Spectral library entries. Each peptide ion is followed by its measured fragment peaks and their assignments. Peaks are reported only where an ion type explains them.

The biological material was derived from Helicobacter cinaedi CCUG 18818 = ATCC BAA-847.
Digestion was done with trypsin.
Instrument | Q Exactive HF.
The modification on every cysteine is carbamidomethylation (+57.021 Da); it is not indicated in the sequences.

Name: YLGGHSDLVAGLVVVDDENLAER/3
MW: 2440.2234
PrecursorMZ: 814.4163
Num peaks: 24
136.0757 19 immonium Y
171.1491 19 internal-VV-CO
175.1189 24 y1+
199.1440 11 internal-VV
304.1610 9 y2+
375.1987 14 y3+
488.2867 6 y4+
535.7669 19 b11++
592.3103 11 b12++
602.3276 19 y5+
730.3110 8 b7+
731.3683 33 y6+
843.3987 23 b8+
846.4005 48 y7+
942.4678 27 b9+
961.4214 94 y8+
1013.5065 15 b10+
1060.4906 94 y9+
1070.5256 100 b11+
1155.6160 9 a12+
1159.5592 73 y10+
1183.6111 51 b12+
1258.6243 18 y11+
1282.6819 14 b13+
Confidence: 0.99

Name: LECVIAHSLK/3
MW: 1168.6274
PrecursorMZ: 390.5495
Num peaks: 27
102.0552 14 immonium E
110.0715 51 immonium H
129.1023 45 y1-H2O+
130.0863 30 y1-NH3+
133.0430 23 immonium C(cam)
147.1128 38 y1+
209.1055 15 internal-AH
215.1385 64 a2+
225.0975 17 internal-HS
232.1111 100 internal-CV-CO
243.1327 17 b2+
260.1062 28 internal-CV
260.1972 11 y2+
272.0698 37 internal-EC-H2O
278.1243 11 internal-AHS-H2O
290.0794 20 internal-EC
296.1344 15 internal-AHS
322.1877 17 internal-IAH
347.2285 34 y3+
409.2169 18 internal-IAHS
464.2600 11 y8++
466.2790 10 y4-H2O+
484.2878 35 y4+
537.3111 11 y5-H2O+
555.3246 75 y5+
668.4107 84 y6+
767.4778 31 y7+
Confidence: 0.99

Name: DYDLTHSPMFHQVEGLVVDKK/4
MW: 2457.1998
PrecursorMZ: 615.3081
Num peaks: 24
110.0715 26 immonium H
120.0807 7 immonium F
129.1024 36 y1-H2O+
130.0861 7 y1-NH3+
136.0757 22 immonium Y
147.1125 11 y1+
225.0981 7 internal-HS
239.1136 7 internal-TH
244.1289 11 internal-DK
251.1025 100 a2+
257.1972 7 y2-H2O+
275.2075 28 y2+
279.0967 9 b2+
390.2325 12 y3+
394.1226 10 b3+
489.3029 23 y4+
588.3707 14 y5+
672.7900 6 b11++
736.8121 7 b12++
737.3148 10 b12++ isotope
758.4741 6 y7+
879.3788 8 b15++
887.5136 6 y8+
986.5901 9 y9+
Confidence: 0.99

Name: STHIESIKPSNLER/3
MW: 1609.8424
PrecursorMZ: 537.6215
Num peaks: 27
110.0715 41 immonium H
175.1201 13 y1+
201.1239 5 internal-SI
223.1552 11 internal-HI-CO
243.1358 6 internal-IE
251.1495 12 internal-HI
308.1341 7 b3-H2O+
326.1450 26 b3+
330.1691 5 internal-IES
358.1894 25 y6++
422.2380 7 y7++
439.2313 10 b4+
467.2249 8 internal-HIES
474.9282 8 y12+++
475.2637 9 y12+++ isotope
531.2849 10 y4+
568.2734 8 b5+
586.8145 7 y10++
618.3198 27 y5+
637.2959 15 b6-H2O+
643.3628 10 y11++
655.3066 8 b6+
697.3642 6 y6-H2O+
698.3547 6 y6-NH3+
715.3739 100 y6+
750.3781 9 b7-H2O+
843.4641 8 y7+
Confidence: 0.99

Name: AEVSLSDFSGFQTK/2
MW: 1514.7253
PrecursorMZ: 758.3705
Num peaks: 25
120.0811 14 immonium F
129.1024 28 y1-H2O+
147.1130 8 y1+
173.0922 36 a2+
187.1076 12 internal-VS
201.0870 100 b2+
229.1178 10 internal-EV
248.1602 9 y2+
300.1550 15 b3+
358.2080 9 y3-H2O+
359.1938 13 y3-NH3+
369.1761 19 b4-H2O+
376.2190 12 y3+
387.1861 10 b4+
523.2874 8 y4+
580.3094 20 y5+
667.3422 25 y6+
814.4084 26 y7+
929.4383 23 y8+
998.4614 7 y9-H2O+
1016.4697 68 y9+
1129.5547 20 y10+
1130.5669 25 y10+ isotope
1216.5839 40 y11+
1315.6582 8 y12+
Confidence: 0.99